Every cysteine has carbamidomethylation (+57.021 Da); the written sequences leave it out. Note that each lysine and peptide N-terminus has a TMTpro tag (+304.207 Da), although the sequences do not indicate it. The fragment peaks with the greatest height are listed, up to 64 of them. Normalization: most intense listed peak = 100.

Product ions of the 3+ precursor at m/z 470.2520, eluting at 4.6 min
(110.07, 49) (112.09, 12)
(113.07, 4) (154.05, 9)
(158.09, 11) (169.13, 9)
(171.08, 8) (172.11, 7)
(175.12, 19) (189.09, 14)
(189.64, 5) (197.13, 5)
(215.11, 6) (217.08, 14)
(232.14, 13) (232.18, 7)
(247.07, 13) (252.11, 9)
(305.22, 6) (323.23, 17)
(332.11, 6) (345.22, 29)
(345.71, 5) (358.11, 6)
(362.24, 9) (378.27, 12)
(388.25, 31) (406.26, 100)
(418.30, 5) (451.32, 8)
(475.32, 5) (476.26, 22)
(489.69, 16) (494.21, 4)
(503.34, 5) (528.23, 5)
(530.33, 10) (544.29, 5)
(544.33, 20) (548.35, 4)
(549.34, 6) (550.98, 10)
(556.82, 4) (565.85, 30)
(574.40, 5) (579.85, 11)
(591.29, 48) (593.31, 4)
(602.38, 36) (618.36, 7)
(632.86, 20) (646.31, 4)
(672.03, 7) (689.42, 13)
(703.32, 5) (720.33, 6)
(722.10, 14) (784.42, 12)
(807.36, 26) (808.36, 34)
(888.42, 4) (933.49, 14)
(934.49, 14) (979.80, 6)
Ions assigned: 175.12 (y1), 232.14 (y2), 345.22 (y3), 476.26 (y4), 591.29 (y5), 720.33 (y6), 807.36 (y7), 406.26 (b1), 602.38 (b3), 689.42 (b4), 933.49 (b6), 158.09 (y1-NH3), 215.11 (y2-NH3), 703.32 (y6-NH3), 888.42 (y8-H2O), 378.27 (a1), 475.32 (a2), 169.13 (internal PV-CO), 189.09 (internal SE-CO), 197.13 (internal PV), 217.08 (internal SE), 247.07 (internal DM), 332.11 (internal SED), 528.23 (internal PVSED), 112.09 (immonium R-NH3), 305.22 (whole tag), 934.49 (b6 isotope)
Sequence: TPVSEDMLGR
Confidence: 99%
Lower-ranked matches: none in contention
PTMs: only the fixed ones
Molecular formula: C53[13C]7H102N14[15N]2O20S
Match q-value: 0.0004
Observed mass: 1407.734 Da
Order not shown by the fragments: P2-V3

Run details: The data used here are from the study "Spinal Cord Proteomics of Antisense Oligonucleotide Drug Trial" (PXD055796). The material is from Homo sapiens. The sample: run type: fraction series; material: spinal cord tissue; extract: high-pH reversed-phase peptide fraction; fraction: 58. Protease: trypsin. Fragmentation: HCD; instrument: Orbitrap Astral.